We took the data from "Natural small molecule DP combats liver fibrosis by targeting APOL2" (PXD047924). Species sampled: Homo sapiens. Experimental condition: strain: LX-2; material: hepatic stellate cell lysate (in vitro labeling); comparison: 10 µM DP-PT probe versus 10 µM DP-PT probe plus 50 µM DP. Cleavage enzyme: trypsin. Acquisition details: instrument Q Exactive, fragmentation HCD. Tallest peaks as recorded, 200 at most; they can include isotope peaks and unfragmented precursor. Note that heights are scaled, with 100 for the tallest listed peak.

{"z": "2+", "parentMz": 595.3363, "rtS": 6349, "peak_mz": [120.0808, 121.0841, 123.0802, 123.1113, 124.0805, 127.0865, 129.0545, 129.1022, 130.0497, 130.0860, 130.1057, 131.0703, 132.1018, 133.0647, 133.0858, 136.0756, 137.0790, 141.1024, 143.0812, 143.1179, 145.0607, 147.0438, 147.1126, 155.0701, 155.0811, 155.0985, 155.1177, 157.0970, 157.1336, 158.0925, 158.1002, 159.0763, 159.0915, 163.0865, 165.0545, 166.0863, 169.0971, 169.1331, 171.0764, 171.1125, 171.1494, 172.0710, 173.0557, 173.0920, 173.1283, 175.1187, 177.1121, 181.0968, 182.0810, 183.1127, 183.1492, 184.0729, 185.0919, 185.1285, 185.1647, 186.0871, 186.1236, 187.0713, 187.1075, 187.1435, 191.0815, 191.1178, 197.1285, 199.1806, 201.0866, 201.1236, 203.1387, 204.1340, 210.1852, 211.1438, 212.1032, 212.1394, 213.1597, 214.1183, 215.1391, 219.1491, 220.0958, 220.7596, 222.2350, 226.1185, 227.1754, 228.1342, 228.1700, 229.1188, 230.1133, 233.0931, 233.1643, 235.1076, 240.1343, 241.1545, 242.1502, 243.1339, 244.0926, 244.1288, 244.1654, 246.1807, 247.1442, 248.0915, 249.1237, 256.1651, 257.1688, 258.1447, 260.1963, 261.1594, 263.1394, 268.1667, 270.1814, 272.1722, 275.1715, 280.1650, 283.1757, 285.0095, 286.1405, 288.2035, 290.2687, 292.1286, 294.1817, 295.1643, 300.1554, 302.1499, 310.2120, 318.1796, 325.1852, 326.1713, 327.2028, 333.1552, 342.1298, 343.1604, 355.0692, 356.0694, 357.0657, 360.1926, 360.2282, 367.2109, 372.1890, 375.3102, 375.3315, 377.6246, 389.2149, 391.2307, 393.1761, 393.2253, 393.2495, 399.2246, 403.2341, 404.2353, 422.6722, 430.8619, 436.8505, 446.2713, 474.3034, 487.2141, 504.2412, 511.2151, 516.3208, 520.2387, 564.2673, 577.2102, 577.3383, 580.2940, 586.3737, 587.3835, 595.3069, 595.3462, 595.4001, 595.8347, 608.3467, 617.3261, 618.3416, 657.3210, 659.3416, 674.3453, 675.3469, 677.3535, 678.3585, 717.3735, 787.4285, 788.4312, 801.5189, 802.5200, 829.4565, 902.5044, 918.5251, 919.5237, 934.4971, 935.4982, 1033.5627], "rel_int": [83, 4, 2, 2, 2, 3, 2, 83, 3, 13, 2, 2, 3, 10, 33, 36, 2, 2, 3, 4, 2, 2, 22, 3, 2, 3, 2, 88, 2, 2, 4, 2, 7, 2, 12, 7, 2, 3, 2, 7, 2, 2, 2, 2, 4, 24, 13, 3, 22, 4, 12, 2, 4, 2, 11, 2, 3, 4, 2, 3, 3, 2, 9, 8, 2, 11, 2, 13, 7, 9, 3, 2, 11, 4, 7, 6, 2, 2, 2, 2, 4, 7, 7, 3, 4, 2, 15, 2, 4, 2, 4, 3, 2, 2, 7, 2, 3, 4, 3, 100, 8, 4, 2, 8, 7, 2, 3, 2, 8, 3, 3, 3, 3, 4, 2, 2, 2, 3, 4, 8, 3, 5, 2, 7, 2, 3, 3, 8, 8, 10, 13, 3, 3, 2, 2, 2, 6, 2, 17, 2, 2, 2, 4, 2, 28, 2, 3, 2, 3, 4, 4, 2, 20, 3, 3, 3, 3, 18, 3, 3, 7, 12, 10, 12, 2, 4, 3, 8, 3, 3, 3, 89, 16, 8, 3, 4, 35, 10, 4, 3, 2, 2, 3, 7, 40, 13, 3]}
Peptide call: [+43.0058]-LVFLGLDNAGK 90%
Formula: C54H88N14O16
Mass error: +6.5 ppm
Matched intensity: 55%
Bonds covered: 10 of 10
Measured neutral mass: 1188.658 Da
Stretches of unproven order: none
Annotated peaks:
y1	147.1126
y2	204.1340
y3	275.1715
y4	389.2149
y5	504.2412
y6	617.3261
y7	674.3453
y8	787.4285
y9	934.4971
y10	1033.5627
b1	157.0970
b2	256.1651
b3	403.2341
b4	516.3208
y1-NH3	130.0860
y2-H2O	186.1236
y2-NH3	187.1075
y3-NH3	258.1447
y4-NH3	372.1890
y5-NH3	487.2141
y7-NH3	657.3210
a1	129.1022
a2	228.1700
int. LG-CO	143.1179
int. NA-CO	158.0925
int. LG	171.1125
int. NA	186.0871
int. LD-CO	201.1236
int. VF-CO	219.1491
int. LD	229.1188
int. FL-CO	233.1643
int. VF	247.1442
int. FL	261.1594
int. GLD	286.1405
int. FLG	318.1796
int. LDN	343.1604
int. VFL	360.2282
int. LGLD	399.2246
Imm-F	120.0808
Imm-F iso1	121.0841
a1 iso1	130.1057
b1 iso1	158.1002
b2 iso1	257.1688
b3 iso1	404.2353
y7 iso1	675.3469
y8 iso1	788.4312
y9 iso1	935.4982